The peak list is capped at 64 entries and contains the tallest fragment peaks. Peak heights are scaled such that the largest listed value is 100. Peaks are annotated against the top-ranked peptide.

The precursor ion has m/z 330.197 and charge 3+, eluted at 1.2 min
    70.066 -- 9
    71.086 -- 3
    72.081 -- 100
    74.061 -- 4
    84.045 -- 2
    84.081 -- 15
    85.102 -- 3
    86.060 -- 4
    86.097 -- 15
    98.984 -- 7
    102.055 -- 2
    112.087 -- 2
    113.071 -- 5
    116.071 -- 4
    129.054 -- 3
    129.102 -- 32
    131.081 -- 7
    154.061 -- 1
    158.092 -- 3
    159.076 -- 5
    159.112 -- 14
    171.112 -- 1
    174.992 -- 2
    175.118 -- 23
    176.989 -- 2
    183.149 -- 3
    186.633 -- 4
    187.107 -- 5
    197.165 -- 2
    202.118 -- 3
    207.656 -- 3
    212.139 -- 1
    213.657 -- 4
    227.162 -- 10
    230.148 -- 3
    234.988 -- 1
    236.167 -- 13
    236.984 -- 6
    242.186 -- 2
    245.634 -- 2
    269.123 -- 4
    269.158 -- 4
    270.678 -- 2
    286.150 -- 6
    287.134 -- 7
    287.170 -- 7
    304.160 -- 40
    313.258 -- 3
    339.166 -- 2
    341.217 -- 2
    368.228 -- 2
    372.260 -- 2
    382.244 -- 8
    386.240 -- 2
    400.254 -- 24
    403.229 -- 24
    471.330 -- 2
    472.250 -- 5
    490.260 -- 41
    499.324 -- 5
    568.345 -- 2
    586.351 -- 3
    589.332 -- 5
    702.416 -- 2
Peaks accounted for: 175.118 y1; 304.160 y2; 403.229 y3; 202.118 y3²⁺; 490.260 y4; 245.634 y4²⁺; 589.332 y5; 702.416 y6; 159.076 b2; 287.170 b3; 400.254 b4; 499.324 b5; 586.351 b6; 158.092 y1-NH3; 286.150 y2-H2O; 287.134 y2-NH3; 472.250 y4-H2O; 269.158 b3-H2O; 382.244 b4-H2O; 568.345 b6-H2O; 131.081 a2; 372.260 a4; 471.330 a5; 159.112 internal VS-CO; 187.107 internal VS; 212.139 internal TK-H2O; 230.148 internal TK; 242.186 internal KI; 72.081 Imm-V; 74.061 Imm-T; 84.045 Imm-E-H2O; 84.081 Imm-K-NH3; 86.097 Imm-L/I; 102.055 Imm-E; 112.087 Imm-R-NH3
Sequence: GTKIVSVER
Conf.: confident
Mods: none; Elemental formula: C42H77N13O14; Calculated monoisotopic mass: 987.5713 Da; Share of listed intensity explained: 74%; Bond coverage: 7 of 8; From protein: Caveolae-associated protein 2 (CAVIN2, O95810); Neutral mass: 987.569 Da; Order not shown by the fragments: G1-T2

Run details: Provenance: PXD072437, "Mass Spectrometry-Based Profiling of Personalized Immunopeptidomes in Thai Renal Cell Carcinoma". Taxonomy: Homo sapiens. Tissue pulverised and lysed; HLA class I complexes immunopurified with W6/32 antibody on Protein G; peptides eluted in 10% acetic acid; offline RP-HPLC into 11 pooled fractions; nano LC-MS/MS on Q Exactive, label-free. Recorded for this sample: material: kidney tumour tissue; clinical group: renal cell carcinoma; extract: HLA class I immunopeptides (W6/32 immunoprecipitation); fraction: 10. Proteolytic digestion was not part of the sample preparation. MS used: Q Exactive HF.